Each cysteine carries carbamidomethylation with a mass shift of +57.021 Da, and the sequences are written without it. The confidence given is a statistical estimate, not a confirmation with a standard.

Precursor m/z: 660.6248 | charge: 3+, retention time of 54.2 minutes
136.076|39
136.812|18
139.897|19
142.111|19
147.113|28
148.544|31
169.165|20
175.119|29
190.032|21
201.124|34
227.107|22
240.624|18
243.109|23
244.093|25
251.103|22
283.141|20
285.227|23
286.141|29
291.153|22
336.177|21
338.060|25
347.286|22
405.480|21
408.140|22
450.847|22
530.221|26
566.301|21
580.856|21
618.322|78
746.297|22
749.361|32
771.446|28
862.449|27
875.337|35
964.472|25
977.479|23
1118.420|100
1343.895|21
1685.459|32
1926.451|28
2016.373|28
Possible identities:
1) REEDSEEAGDLMNESIR (almost certain)
Molecular formula: C77H126N24O35S
Calculated mass: 1978.8538 Da
Backbone bonds with an ion: 8 of 16
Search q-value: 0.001
Neutral mass: 1978.853 Da
Stretches of unproven order: R1-D4, S5-E6, A8-G9, N13-I16
What each peak is: 175.119 -> y1, 244.093 -> internal-AGD, 286.141 -> internal-GDL, 530.221 -> b4, 618.322 -> y5, 746.297 -> b6, 749.361 -> y6, 862.449 -> y7, 875.337 -> b7, 977.479 -> y8, 1118.420 -> b10

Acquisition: The proteins underwent trypsin digestion. Spectrometer: Q Exactive.